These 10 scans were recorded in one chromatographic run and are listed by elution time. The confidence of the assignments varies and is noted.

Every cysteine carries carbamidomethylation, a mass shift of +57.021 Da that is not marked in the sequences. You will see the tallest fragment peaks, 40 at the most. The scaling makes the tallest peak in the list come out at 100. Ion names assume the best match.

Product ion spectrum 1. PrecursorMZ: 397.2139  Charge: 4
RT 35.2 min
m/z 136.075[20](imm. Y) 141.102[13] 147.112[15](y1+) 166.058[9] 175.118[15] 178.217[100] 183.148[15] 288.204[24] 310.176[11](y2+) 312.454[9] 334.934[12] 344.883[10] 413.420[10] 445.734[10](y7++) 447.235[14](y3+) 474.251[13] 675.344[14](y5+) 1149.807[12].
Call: K(gg)PIGADSKEVHYK - likely / KPIGADSK(gg)EVHYK - unlikely
The doubt is over which residue is modified.
Taxon: Homo sapiens

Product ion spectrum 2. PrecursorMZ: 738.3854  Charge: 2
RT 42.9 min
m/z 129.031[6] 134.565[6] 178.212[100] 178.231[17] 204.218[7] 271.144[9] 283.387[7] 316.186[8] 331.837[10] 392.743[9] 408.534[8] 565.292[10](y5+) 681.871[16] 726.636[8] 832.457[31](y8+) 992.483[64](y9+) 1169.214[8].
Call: AGLK(gg)CGPITSTTR - probable
Monoisotopic mass: 1474.7562 Da
Mass error: +0.0 ppm
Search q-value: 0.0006
Taxon: Homo sapiens

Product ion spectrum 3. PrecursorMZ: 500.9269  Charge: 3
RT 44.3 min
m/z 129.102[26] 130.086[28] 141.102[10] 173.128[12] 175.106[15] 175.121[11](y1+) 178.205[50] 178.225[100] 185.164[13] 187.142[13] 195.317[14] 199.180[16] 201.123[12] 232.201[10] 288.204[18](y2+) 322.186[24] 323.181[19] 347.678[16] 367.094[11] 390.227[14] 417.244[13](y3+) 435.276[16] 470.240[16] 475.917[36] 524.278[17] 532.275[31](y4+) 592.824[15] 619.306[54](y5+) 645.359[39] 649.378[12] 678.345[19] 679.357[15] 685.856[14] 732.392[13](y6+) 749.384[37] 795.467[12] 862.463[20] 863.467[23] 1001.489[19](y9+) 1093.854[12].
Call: EK(gg)KPGDLSDELR - likely / EKK(gg)PGDLSDELR - unlikely
The doubt is over which residue is modified.
Taxon: Homo sapiens

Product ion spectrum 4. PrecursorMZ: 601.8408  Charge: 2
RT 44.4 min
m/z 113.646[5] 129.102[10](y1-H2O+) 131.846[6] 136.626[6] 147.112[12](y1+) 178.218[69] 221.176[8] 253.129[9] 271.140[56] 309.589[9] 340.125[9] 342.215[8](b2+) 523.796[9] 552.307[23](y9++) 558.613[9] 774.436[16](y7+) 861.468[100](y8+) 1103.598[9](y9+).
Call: VK(gg)SLNDITAK - probable
Monoisotopic mass: 1201.6667 Da
Mass error: +0.3 ppm
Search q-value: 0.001
Taxon: Homo sapiens

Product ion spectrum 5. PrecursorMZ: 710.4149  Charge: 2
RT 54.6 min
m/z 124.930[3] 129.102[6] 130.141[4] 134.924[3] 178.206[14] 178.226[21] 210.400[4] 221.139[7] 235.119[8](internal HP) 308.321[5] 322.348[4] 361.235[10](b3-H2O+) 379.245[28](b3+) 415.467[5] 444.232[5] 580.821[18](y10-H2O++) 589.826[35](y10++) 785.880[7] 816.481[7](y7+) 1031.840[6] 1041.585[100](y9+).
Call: KIHPQTIIAGWR - probable
Monoisotopic mass: 1418.8147 Da
Mass error: +0.4 ppm
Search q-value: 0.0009
Taxon: Homo sapiens

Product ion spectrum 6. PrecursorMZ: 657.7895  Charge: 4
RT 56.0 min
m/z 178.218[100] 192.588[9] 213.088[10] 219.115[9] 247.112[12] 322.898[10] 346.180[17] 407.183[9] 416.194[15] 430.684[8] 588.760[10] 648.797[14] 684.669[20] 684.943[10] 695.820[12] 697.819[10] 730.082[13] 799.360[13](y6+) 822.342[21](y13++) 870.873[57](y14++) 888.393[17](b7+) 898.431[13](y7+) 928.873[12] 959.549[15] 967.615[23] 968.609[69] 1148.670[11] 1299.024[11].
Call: K(gg)GDKETDPDFDHCAVCIESYK - unlikely / KGDK(gg)ETDPDFDHCAVCIESYK - unlikely
The doubt is over which residue is modified.

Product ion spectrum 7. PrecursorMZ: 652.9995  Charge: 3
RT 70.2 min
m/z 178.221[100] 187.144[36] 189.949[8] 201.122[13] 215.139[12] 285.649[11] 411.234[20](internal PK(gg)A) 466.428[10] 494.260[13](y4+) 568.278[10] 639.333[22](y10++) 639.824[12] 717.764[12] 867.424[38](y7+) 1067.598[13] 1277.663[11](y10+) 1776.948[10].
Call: LQQYFPK(gg)APEFPSYK - possible

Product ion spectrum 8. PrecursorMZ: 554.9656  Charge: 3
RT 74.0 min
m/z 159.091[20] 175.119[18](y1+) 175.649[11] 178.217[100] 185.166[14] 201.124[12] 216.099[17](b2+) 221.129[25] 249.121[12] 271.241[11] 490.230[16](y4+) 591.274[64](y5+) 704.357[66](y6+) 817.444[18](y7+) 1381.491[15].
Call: QSFLK(gg)QILTEGER - confident
Monoisotopic mass: 1661.8737 Da
Mass error: +0.8 ppm
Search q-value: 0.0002
Taxon: Homo sapiens

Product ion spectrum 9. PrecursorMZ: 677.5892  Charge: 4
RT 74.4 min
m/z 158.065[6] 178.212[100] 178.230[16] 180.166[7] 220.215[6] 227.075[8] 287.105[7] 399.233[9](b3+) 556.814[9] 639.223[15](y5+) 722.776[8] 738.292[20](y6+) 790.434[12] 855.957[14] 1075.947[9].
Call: ERIPGK(gg)GVFINTGPEFLVGCDCK - possible

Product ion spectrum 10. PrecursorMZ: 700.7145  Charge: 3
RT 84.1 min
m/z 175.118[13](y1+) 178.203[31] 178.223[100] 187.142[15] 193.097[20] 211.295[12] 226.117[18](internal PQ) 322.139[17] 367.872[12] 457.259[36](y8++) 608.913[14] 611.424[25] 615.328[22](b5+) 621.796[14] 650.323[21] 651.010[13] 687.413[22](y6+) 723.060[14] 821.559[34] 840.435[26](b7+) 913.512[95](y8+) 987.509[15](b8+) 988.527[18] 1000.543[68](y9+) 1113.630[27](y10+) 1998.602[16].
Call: AK(gg)LGMPQFLSPEAQSLLR - probable
Monoisotopic mass: 2099.1197 Da
Mass error: +0.9 ppm
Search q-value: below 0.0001
Taxon: Homo sapiens

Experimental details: The sample was taken from Homo sapiens. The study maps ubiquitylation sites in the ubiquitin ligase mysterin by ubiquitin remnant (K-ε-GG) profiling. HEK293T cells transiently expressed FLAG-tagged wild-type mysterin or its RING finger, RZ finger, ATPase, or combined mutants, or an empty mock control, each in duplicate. HEK293T lysates trypsin-digested; K-ε-GG ubiquitin remnant peptides enriched (PTMScan kit); EASY-nLC 1200 C18 120-min gradient; Orbitrap Fusion Lumos DDA, HCD 30%. The sample: strain: HEK293T; material: cells; genotype: mysterin ATPase mutant (K2426A/K2775A) overexpression; extract: K-ε-GG ubiquitin remnant peptide enrichment. Proteins were cut into peptides with trypsin. These are HCD spectra acquired on Orbitrap Fusion Lumos.